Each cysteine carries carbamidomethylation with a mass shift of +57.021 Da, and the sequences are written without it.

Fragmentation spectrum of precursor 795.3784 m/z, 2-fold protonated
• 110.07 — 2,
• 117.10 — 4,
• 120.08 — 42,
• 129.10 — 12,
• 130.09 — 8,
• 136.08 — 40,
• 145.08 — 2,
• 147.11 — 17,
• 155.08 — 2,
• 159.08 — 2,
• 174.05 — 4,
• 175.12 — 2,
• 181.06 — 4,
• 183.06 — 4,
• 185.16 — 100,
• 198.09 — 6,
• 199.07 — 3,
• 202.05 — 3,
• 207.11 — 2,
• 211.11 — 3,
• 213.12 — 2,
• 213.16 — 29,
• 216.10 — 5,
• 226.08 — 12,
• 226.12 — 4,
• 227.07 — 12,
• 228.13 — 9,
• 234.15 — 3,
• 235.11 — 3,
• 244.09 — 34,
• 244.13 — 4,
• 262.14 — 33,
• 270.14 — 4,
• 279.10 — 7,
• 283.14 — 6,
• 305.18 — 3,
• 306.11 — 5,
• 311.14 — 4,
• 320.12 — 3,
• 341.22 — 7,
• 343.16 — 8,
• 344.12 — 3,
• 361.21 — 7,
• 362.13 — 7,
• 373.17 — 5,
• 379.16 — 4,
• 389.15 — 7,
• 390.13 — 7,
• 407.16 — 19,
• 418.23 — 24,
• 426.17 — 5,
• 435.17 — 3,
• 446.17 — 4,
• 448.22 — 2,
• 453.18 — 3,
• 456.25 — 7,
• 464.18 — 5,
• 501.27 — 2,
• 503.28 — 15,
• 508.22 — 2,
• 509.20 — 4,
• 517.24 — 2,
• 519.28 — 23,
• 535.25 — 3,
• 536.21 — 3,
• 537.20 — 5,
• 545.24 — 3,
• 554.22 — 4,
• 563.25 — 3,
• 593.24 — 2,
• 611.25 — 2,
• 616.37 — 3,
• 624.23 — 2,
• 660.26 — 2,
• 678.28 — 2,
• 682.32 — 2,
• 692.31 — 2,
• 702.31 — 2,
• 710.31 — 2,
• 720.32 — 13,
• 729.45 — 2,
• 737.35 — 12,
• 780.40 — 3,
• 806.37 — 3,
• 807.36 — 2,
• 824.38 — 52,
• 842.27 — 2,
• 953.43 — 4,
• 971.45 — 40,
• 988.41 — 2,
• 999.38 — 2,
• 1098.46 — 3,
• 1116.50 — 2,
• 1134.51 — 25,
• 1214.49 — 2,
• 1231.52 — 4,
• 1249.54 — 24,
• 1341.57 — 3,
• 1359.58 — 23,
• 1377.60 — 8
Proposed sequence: LVQDYFSW(diox)TGVDK
Posterior probability: 90%
Lower-ranked matches: nothing close
Modified residues: dioxidation on W8 | Elemental formula: C73H104N16O24 | Mass error: +0.8 ppm | Share of listed intensity explained: 79% | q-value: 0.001
What each peak is:
| m/z | ion |
|---|---|
| 147.11 | y1 |
| 262.14 | y2 |
| 361.21 | y3 |
| 418.23 | y4 |
| 519.28 | y5 |
| 737.35 | y6 |
| 824.38 | y7 |
| 971.45 | y8 |
| 1134.51 | y9 |
| 1249.54 | y10 |
| 1377.60 | y11 |
| 213.16 | b2 |
| 341.22 | b3 |
| 456.25 | b4 |
| 129.10 | y1-H2O |
| 130.09 | y1-NH3 |
| 244.13 | y2-H2O |
| 501.27 | y5-H2O |
| 720.32 | y6-NH3 |
| 806.37 | y7-H2O |
| 807.36 | y7-NH3 |
| 953.43 | y8-H2O |
| 1116.50 | y9-H2O |
| 1231.52 | y10-H2O |
| 1359.58 | y11-H2O |
| 185.16 | a2 |
| 159.08 | int(TG) |
| 207.11 | int(FS-CO) |
| 216.10 | int(QD-CO) |
| 228.13 | int(VQ) |
| 235.11 | int(FS) |
| 244.09 | int(QD) |
| 279.10 | int(DY) |
| 283.14 | int(YF-CO) |
| 306.11 | int(SW(diox)) |
| 311.14 | int(YF) |
| 320.12 | int(W(diox)T) |
| 343.16 | int(VQD) |
| 373.17 | int(TGVD) |
| 407.16 | int(QDY) |
| 426.17 | int(DYF) |
| 435.17 | int(FSW(diox)-H2O) |
| 453.18 | int(FSW(diox)) |
| 464.18 | int(SW(diox)TG) |
| 554.22 | int(QDYF) |
| 120.08 | Imm-F |
| 136.08 | Imm-Y |

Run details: The study covers Spodoptera frugiperda and Trichoplusia ni. Recorded for this sample: strain: Sf21; material: cells; extract: tryptic peptides, high pH reversed-phase prefractionated; method: MaxQuant Andromeda peak list, HCD FTMS. The digestion used trypsin. Fragment peaks have been charge-reduced to 1+ wherever their charge could be determined.